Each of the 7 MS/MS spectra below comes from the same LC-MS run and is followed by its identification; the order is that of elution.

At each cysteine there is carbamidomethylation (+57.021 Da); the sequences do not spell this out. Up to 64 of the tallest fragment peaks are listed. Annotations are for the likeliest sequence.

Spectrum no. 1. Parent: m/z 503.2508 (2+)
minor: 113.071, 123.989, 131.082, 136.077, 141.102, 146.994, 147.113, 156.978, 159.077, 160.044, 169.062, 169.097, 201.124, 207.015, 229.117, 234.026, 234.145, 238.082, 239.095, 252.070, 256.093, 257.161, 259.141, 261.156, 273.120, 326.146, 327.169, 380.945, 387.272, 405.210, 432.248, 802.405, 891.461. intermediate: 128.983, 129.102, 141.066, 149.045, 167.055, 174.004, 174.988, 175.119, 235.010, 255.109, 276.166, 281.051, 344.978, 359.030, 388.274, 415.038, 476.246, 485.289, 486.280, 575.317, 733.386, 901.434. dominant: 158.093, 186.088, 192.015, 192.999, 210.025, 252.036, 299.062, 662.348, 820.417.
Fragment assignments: {"y1 +R": 175.119, "y2 +T": 276.166, "y3 +E": 405.210, "y4 +A": 476.246, "y5 +V": 575.317, "y6 +S": 662.348, "y7 +A": 733.386, "y8 +S": 820.417, "y9 +A": 891.461, "b2 +NA": 186.088, "b3 +S": 273.120, "y2-NH3": 259.141, "y8-H2O": 802.405, "b2-NH3": 169.062, "b3-H2O": 255.109, "b3-NH3": 256.093, "b4-H2O": 326.146, "a2": 158.093}
Candidates, best first: {"NASASVAETR": "99%"}
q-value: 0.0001 | Residues the ladder does not order: none

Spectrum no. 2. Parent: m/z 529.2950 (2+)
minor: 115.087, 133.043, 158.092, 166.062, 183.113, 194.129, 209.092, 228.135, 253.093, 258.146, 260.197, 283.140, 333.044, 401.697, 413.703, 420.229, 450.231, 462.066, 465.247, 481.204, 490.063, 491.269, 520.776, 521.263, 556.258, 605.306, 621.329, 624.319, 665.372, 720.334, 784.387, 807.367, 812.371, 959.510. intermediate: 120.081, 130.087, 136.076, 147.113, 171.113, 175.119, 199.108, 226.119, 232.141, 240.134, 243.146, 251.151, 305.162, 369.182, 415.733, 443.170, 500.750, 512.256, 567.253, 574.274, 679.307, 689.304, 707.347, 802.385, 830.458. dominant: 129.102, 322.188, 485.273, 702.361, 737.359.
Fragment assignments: {"y1 +K": 147.113, "y2 +I": 260.197, "y3 +C": 420.229, "y4 +A": 491.269, "y5 +N": 605.306, "y6 +P": 702.361, "y7 +K": 830.458, "y7++": 415.733, "b2 +LN": 228.135, "y1-H2O": 129.102, "y1-NH3": 130.087, "imm. C(cam)": 133.043}
Candidates, best first: {"LNKPNACIK": "99%"}
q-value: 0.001 | Residues the ladder does not order: L1-N2

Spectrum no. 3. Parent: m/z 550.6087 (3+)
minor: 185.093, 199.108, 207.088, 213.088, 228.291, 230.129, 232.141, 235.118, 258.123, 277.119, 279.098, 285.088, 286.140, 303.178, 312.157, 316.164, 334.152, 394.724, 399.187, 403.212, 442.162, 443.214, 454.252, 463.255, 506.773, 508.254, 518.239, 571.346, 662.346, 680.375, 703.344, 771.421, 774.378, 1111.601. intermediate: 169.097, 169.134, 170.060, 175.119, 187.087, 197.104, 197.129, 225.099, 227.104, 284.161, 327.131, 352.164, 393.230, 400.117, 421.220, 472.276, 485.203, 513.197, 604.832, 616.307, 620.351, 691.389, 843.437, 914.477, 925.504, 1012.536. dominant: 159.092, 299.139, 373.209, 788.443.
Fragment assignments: {"y1 +R": 175.119, "y2 +G": 232.141, "y5 +FLQ": 620.351, "y6 +A": 691.389, "y7 +P": 788.443, "y7++": 394.724, "y8 +H": 925.504, "y8++": 463.255, "y9 +S": 1012.536, "y9++": 506.773, "y10 +V": 1111.601, "y11++ +P": 604.832, "y12++ +D": 662.346, "b2 +YY": 327.131, "b3 +D": 442.162, "y7-NH3": 771.421, "a2": 299.139, "PA internal": 169.097, "PV-CO internal": 169.134, "DP-CO internal": 185.093, "SH-CO internal": 197.104, "PV internal": 197.129, "SH-H2O internal": 207.088, "DP internal": 213.088, "SH internal": 225.099, "HP internal": 235.118, "YD internal": 279.098, "PVS internal": 284.161, "DPV internal": 312.157, "PAF internal": 316.164, "DPVS internal": 399.187, "PVSH internal": 421.220}
Candidates, best first: {"YYDPVSHPAFLQGR": "99%"}
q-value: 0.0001 | Residues the ladder does not order: F10-Q12

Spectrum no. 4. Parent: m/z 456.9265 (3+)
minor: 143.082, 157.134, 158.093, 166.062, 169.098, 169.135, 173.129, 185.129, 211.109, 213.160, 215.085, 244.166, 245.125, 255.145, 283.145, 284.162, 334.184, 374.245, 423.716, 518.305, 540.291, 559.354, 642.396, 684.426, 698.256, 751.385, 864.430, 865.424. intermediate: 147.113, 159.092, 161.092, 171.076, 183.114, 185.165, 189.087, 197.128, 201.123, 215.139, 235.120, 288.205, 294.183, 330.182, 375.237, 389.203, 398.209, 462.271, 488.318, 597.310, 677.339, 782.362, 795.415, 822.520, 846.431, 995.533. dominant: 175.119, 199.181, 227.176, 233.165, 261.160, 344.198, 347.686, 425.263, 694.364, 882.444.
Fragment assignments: {"y1 +R": 175.119, "y2 +L": 288.205, "y3 +H": 425.263, "y4 +D": 540.291, "y5 +G": 597.310, "y6 +P": 694.364, "y6++": 347.686, "y7 +T": 795.415, "y7++": 398.209, "y8 +S": 882.444, "y9 +L": 995.533, "b2 +LI": 227.176, "b3 +F": 374.245, "y1-NH3": 158.093, "y6-NH3": 677.339, "y7-H2O++": 389.203, "y8-H2O": 864.430, "y8-NH3": 865.424, "a2": 199.181, "ST-CO internal": 161.092, "ST-H2O internal": 171.076, "LS-CO internal": 173.129, "LS-H2O internal": 183.114, "ST internal": 189.087, "LS internal": 201.123, "IF-CO internal": 233.165, "IF internal": 261.160}
Candidates, best first: {"LIFLSTPGDHLR": "99%"}
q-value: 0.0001 | Residues the ladder does not order: none

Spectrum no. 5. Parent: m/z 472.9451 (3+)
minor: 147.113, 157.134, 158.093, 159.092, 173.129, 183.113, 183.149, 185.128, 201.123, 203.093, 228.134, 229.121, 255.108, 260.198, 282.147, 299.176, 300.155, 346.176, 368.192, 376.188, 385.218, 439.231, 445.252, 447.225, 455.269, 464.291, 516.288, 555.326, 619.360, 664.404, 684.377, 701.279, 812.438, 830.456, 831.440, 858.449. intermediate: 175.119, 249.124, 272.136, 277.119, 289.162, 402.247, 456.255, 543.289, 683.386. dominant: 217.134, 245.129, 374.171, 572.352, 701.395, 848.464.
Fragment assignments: {"y1 +K": 147.113, "y2 +L": 260.198, "y4 +FG": 464.291, "y6 +TV": 664.404, "b5": 543.289}
Candidates, best first: {"RLESGPITVFGLK": "90%"}
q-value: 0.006 | Residues the ladder does not order: R1-G5, P6-I7, T8-V9, F10-G11

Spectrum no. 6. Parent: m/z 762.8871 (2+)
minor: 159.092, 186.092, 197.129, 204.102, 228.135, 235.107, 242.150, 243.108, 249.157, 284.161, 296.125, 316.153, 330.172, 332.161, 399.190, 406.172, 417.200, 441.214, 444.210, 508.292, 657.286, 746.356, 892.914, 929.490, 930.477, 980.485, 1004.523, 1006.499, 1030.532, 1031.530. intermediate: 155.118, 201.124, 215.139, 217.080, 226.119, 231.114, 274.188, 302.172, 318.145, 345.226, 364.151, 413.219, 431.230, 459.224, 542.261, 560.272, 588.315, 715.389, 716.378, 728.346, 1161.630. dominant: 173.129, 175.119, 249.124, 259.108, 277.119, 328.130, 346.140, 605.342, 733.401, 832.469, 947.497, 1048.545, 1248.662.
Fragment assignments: {"y1 +R": 175.119, "y2 +V": 274.188, "y3 +A": 345.226, "y4 +Y": 508.292, "y5 +P": 605.342, "y6 +Q": 733.401, "y7 +V": 832.469, "y8 +D": 947.497, "y9 +T": 1048.545, "y10 +I": 1161.630, "y11 +S": 1248.662, "b2 +EF": 277.119, "b3 +S": 364.151, "y5-NH3": 588.315, "y6-NH3": 716.378, "y8-H2O": 929.490, "y8-NH3": 930.477, "y9-H2O": 1030.532, "b2-H2O": 259.108, "b3-H2O": 346.140, "b4-H2O": 459.224, "b5-H2O": 560.272, "a2": 249.124, "SI-CO internal": 173.129, "IT-H2O internal": 197.129, "SI internal": 201.124, "IT internal": 215.139, "TD internal": 217.080, "QP internal": 226.119, "VQ internal": 228.135, "FS internal": 235.107, "SIT-H2O internal": 284.161, "SIT internal": 302.172, "TDV internal": 316.153, "PYA internal": 332.161, "SITD internal": 417.200, "PYAV internal": 431.230, "TDVQ internal": 444.210}
Candidates, best first: {"EFSITDVQPYAVR": "99%"}
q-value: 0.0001 | Residues the ladder does not order: E1-F2

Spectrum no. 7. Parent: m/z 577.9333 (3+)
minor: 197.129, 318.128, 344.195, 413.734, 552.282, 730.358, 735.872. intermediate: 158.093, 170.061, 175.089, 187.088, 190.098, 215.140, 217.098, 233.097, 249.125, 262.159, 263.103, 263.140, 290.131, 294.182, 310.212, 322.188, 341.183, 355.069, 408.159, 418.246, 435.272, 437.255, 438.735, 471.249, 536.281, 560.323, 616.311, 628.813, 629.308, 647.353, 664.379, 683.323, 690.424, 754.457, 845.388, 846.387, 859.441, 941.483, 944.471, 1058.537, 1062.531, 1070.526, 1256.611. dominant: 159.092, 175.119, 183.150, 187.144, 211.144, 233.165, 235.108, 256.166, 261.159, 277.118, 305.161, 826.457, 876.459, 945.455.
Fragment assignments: {"y2 +NK": 261.159, "y4 +FQ": 536.281, "y5 +K": 664.379, "y7 +PD": 876.459, "y7++": 438.735, "y8 +W": 1062.531, "b2 +DF": 263.103, "y5-NH3": 647.353, "y7-NH3": 859.441, "a2": 235.108, "PDK internal": 341.183, "FEM internal": 408.159, "PDKFQ internal": 616.311, "PDKFQN internal": 730.358, "imm. W": 159.092}
Candidates, best first: {"DFFEMWPDKFQNK": "99%"}
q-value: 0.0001 | Residues the ladder does not order: D1-F2, F3-M5, P7-D8, F10-Q11, N12-K13
Looks chimeric with: FITLWEDNRVYFK (3+, m/z 577.63): y2 294.182, y6 826.457, y7 941.483, y8 1070.526, y9 1256.611

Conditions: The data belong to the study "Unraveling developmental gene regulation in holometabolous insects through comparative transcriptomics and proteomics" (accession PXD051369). The sample under study is from Bombyx mori. The proteins underwent trypsin digestion. Spectra were recorded on Orbitrap Exploris 480 using HCD fragmentation.